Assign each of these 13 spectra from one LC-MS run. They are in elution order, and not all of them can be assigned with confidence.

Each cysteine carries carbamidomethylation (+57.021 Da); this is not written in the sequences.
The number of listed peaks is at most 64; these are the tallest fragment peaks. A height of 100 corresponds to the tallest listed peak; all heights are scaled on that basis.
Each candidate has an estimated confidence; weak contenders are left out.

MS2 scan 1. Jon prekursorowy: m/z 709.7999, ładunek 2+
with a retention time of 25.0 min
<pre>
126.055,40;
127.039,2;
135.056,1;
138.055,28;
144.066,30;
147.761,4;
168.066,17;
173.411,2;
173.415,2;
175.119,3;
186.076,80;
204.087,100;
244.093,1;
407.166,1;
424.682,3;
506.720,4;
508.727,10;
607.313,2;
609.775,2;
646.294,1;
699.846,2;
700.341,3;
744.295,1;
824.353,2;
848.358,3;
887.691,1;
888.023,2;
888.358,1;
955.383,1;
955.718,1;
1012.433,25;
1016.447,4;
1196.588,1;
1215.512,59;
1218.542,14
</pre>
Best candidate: not identified

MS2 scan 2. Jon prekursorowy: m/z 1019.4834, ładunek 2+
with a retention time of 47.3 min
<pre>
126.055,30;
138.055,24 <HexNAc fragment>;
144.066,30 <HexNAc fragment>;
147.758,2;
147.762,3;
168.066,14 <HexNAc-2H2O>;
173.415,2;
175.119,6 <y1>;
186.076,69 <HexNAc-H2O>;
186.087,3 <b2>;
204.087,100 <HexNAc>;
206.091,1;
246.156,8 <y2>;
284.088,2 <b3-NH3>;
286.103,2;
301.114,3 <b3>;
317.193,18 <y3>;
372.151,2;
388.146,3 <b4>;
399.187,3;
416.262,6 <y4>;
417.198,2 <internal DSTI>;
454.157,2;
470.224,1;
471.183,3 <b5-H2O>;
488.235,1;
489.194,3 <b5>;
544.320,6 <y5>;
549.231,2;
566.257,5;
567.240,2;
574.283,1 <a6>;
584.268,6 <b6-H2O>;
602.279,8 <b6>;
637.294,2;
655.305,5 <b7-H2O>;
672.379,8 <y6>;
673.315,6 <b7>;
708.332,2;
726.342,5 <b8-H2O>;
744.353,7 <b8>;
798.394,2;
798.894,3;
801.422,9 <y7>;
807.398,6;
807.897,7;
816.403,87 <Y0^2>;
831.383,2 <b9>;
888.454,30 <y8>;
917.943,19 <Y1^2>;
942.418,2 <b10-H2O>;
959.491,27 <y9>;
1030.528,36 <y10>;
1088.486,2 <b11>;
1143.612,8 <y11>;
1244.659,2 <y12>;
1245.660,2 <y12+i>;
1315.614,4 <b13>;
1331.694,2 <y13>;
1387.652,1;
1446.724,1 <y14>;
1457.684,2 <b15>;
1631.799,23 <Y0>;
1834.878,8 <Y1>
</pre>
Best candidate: GQDSTIAASEQQVAAR with O-linked sugar of composition HexNAc2 (+406.159 Da); the site is not settled - 0.90

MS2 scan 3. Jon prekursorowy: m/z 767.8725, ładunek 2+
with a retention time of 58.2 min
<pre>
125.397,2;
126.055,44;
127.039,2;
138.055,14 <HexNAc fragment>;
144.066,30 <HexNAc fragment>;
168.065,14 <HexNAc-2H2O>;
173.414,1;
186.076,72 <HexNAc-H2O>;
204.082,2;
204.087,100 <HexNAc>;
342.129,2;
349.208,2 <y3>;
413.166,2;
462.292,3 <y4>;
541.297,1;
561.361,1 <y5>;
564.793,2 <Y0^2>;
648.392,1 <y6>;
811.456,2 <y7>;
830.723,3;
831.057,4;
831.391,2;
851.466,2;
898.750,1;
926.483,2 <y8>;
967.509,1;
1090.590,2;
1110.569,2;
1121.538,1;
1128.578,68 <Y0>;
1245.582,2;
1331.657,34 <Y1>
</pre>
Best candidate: TTDYSVLTTK, carrying O-linked sugar of composition HexNAc2 (+406.159 Da) at an undetermined site - 0.90

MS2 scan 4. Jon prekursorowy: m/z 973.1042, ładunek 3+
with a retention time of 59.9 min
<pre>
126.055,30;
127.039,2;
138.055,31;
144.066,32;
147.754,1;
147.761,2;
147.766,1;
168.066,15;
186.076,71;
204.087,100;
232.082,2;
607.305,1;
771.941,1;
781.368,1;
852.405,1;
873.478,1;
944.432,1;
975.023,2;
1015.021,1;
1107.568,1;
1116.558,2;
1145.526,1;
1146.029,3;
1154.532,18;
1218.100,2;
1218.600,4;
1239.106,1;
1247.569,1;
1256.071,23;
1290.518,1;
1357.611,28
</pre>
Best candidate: unknown

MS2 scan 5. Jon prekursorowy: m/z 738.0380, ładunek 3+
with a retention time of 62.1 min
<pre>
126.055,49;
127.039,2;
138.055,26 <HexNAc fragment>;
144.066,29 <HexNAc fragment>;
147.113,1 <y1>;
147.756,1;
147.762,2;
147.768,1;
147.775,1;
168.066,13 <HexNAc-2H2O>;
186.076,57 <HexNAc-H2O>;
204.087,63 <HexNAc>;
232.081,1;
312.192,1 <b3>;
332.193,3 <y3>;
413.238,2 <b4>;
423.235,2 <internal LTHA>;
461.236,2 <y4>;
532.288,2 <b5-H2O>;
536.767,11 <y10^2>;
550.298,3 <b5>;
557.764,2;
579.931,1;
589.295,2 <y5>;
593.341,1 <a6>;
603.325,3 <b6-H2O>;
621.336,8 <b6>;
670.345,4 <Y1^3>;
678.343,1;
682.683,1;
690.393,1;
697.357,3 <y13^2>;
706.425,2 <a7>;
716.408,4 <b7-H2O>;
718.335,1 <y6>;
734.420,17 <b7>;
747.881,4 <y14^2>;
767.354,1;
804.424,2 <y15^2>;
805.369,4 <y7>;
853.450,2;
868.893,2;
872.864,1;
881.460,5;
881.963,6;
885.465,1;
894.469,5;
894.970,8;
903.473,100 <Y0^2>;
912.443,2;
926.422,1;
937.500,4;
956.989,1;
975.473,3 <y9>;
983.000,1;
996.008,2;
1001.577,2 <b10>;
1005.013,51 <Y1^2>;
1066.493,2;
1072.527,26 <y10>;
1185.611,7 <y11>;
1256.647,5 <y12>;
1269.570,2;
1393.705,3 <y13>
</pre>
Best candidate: TPLTHALPGLSEQEGQK plus O-linked sugar of composition HexNAc2 (+406.159 Da), site not determined - 0.90

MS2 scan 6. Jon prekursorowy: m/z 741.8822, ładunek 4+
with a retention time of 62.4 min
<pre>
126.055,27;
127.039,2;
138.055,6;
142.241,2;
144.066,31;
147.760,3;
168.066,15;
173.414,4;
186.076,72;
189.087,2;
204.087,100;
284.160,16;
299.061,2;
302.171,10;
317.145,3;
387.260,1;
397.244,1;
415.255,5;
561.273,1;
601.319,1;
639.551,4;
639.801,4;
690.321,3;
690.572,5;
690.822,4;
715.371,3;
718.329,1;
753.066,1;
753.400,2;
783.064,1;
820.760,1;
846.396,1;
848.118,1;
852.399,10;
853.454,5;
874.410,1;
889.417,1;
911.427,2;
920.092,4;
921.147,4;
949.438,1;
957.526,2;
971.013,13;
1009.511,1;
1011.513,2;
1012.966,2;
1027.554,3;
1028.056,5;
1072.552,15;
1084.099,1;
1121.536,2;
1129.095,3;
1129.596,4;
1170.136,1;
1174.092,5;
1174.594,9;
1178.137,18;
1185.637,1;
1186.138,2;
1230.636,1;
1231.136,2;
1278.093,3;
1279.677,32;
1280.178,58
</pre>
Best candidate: unidentified

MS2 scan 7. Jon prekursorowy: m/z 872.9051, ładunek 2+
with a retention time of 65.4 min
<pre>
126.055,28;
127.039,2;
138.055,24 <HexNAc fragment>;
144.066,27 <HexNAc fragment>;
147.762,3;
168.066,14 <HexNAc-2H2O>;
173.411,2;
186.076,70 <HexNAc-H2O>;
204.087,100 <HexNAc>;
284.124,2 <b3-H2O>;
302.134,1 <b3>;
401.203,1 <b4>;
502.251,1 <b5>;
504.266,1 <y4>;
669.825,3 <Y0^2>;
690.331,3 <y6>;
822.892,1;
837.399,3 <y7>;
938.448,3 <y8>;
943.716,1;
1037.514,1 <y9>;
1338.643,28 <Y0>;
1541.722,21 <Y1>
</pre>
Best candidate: ATEVTFGEEVEK plus O-linked sugar of composition HexNAc2 (+406.159 Da), site not determined - 0.90

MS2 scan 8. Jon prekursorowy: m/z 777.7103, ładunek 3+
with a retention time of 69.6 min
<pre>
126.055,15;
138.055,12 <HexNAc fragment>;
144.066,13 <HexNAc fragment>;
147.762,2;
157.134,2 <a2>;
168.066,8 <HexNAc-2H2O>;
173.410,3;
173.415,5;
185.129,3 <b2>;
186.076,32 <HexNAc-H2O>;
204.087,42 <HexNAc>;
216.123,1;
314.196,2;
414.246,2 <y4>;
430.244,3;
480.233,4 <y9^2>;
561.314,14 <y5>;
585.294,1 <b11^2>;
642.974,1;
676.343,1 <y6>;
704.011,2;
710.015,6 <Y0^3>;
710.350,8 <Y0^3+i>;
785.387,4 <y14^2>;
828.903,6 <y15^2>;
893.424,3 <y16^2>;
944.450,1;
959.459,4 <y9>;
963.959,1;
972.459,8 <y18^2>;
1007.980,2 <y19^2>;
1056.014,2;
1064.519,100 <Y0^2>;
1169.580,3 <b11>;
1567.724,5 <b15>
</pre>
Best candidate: LAGTESPVREEPGEDFPAAR + O-linked sugar of composition HexNAc1 (+203.079 Da) (site open) - 0.90

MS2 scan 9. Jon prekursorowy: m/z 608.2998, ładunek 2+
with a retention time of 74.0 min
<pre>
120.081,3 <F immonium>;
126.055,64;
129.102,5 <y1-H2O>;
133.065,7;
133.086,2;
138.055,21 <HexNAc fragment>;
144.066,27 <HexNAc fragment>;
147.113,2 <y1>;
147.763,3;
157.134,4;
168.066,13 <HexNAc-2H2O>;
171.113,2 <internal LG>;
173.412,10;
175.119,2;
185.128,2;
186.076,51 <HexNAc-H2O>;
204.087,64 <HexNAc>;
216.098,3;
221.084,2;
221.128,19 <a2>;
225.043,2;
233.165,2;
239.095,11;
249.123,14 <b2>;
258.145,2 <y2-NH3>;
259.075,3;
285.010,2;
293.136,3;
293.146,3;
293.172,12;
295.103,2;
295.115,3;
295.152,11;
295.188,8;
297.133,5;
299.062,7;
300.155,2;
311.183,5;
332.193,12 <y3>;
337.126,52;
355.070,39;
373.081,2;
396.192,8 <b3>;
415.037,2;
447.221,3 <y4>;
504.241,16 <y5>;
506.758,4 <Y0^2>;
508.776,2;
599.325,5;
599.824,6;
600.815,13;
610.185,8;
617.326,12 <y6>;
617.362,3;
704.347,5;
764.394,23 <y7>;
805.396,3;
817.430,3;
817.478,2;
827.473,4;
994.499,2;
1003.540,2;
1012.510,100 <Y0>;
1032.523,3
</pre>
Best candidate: T(O-HexNAc1)FFLGDGQK - 0.90
Explained intensity: 54%

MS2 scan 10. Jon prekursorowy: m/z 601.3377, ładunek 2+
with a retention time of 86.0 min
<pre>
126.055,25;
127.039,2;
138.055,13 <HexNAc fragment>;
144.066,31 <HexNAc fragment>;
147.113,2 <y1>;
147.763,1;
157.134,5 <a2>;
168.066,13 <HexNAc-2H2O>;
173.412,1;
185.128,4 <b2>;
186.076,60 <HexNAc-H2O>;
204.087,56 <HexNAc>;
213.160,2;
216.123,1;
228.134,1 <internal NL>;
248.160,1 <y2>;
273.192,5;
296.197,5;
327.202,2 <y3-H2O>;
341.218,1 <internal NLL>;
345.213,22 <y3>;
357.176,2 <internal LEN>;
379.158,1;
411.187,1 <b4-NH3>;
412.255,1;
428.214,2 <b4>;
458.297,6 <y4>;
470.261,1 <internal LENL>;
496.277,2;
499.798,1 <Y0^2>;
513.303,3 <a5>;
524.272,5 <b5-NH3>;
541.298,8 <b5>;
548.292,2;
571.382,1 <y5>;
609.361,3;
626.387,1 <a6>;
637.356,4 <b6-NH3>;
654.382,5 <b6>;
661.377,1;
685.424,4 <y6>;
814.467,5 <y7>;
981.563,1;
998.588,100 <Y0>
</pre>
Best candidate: ALENLLPT(O-HexNAc1)K - 0.90
Explained intensity: 87%

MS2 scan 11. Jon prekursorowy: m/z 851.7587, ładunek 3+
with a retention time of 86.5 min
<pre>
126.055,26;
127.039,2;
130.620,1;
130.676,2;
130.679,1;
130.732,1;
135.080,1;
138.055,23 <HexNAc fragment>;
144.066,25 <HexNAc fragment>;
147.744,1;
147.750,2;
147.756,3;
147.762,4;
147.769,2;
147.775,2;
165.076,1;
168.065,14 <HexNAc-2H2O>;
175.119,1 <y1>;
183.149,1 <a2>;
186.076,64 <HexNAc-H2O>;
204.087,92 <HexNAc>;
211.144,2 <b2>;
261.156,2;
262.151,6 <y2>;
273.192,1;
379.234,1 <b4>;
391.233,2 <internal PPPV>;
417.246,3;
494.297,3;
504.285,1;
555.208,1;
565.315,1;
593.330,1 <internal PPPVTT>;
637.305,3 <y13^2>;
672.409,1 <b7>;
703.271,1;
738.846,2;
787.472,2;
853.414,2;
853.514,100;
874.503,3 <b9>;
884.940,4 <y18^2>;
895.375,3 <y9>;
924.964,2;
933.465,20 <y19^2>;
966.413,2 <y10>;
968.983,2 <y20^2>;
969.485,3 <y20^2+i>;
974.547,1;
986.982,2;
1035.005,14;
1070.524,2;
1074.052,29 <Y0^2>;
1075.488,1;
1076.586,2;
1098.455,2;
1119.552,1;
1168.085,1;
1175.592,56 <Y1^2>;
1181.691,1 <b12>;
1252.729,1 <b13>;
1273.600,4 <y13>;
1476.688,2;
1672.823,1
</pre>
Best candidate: LPAPPPVTTPPLAGGSSTEDSR with O-linked sugar of composition HexNAc2 (+406.159 Da); the site is not settled - 0.90

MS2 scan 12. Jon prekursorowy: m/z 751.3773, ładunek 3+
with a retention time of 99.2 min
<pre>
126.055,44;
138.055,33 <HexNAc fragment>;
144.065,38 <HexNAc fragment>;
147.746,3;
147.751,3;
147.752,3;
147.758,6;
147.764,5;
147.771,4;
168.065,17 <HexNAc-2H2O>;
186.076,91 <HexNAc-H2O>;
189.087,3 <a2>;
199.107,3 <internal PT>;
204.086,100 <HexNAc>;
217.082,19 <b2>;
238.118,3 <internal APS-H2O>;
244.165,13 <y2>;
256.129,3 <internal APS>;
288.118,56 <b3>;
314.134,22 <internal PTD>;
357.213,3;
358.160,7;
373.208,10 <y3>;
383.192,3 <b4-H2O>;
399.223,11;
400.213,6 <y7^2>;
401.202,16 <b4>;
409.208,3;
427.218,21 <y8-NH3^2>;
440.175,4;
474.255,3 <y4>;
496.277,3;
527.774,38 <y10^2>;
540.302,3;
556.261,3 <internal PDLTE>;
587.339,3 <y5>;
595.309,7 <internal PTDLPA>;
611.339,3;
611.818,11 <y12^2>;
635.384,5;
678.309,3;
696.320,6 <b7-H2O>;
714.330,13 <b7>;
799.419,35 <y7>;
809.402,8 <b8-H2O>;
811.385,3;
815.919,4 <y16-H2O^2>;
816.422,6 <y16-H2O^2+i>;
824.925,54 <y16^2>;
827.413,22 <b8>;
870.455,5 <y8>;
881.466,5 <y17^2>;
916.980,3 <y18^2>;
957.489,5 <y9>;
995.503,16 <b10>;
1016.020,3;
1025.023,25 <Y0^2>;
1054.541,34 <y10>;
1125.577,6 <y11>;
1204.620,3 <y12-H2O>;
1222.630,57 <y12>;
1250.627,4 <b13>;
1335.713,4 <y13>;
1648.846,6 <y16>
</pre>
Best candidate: SEALPTDLPAPSAPDLTEPK with O-linked sugar of composition HexNAc1 (+203.079 Da) (unlocalised) - 0.90

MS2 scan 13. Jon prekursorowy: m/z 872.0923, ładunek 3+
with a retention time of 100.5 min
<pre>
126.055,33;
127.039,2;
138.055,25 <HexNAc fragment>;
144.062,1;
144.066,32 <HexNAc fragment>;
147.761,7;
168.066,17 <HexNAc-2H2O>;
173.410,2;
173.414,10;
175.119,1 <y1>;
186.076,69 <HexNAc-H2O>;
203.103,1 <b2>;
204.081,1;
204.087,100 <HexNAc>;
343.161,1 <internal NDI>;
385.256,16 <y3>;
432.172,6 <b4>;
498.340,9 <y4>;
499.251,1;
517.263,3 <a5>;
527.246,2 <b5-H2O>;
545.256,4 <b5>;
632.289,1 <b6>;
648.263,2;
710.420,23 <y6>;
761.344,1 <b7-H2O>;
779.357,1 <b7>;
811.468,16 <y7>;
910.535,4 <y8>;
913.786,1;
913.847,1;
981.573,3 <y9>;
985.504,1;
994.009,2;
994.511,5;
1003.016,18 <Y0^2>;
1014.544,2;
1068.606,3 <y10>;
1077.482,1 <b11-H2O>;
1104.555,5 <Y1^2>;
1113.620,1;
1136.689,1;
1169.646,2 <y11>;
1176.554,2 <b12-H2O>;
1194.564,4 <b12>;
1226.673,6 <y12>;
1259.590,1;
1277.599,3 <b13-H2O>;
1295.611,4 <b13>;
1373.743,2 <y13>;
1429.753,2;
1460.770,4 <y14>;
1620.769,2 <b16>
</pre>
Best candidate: TTNDISFGTSAVTPDIPLR with O-linked sugar of composition HexNAc3 (+609.238 Da) (unlocalised) - 0.90

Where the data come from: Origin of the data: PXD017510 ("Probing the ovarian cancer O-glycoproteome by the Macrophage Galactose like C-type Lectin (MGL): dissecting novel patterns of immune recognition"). The sample was sourced from Homo sapiens. Sample details: strain: SKOV-3; material: total cell lysate; genotype: COSMC knockout (SimpleCell); medium: McCoy's 5a with 10% fetal calf serum; health: ovarian cancer; extract: VVA lectin weak affinity chromatography Tn-glycopeptide enrichment. The protein sample was treated with trypsin for digestion. Setup: Orbitrap Fusion, HCD.